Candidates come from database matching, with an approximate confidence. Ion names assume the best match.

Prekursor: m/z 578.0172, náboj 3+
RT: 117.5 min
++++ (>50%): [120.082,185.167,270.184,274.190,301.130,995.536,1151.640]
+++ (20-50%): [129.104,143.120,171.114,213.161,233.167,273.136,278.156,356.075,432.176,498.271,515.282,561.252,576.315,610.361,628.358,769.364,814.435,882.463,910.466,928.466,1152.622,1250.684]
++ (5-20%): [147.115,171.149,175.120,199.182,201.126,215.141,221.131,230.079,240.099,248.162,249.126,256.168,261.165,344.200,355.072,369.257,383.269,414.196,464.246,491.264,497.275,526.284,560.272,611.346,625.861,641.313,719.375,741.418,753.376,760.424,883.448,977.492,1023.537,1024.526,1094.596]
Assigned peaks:
y1	175.120
a2	185.167
b2	213.161
int. VVG	256.168
b3	270.184
y2	274.190
b4	383.269
y8++	498.271
y4	526.284
y10++	576.315
y11++	625.861
y5	641.313
y14++	760.424
y6	769.364
y7	882.463
y8	995.536
y9	1094.596
y10	1151.640
y11	1250.684
Putative peptide: VLGIVVGVLLQDHDVR
Match confidence: confident
Alternative assignments: none close
Elemental formula: C78H134N22O22; Monoisotopic mass: 1731.0043 Da; Precursor mass error: +14.7 ppm; Intensity explained: 40%; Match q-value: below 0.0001; Species: Homo sapiens; Stretches of unproven order: V1-L2, H13-D14

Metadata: The analysed material came from Homo sapiens. The sample: strain: HK-2; material: cells. enzyme=trypsin. Instrument: Q Exactive; fragmentation: HCD.